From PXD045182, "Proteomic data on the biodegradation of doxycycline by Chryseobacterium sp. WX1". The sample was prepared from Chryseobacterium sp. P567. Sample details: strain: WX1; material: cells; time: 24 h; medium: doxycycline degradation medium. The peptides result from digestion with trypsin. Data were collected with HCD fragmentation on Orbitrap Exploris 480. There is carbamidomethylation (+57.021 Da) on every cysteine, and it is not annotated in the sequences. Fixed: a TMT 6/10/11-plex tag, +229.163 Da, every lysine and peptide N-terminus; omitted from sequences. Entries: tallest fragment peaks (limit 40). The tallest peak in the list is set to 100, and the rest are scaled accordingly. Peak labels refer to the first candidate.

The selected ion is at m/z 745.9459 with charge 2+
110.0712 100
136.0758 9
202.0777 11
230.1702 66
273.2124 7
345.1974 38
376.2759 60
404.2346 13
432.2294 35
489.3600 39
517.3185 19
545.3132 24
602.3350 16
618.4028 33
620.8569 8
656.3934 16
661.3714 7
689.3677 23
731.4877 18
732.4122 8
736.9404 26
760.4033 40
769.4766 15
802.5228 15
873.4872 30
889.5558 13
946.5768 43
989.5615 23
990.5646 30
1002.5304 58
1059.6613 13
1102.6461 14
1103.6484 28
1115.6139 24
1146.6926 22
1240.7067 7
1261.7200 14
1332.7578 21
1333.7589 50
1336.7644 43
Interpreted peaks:
mz,ion
230.1702,cleaved tag
345.1974,b1
376.2759,y1
404.2346,a2
432.2294,b2
489.3600,y2
517.3185,a3
545.3132,b3
602.3350,b4
618.4028,y3
661.3714,a5
689.3677,b5
731.4877,y4
732.4122,a6
736.9404,parent-H2O++
760.4033,b6
802.5228,y5
873.4872,b7
889.5558,y6
946.5768,y7
1002.5304,b8
1059.6613,y8
1115.6139,b9
1146.6926,y9
Interpretation: DSIGSAIEIK
ID confidence: 0.50
Other candidates: DSIGSALEIK (0.50)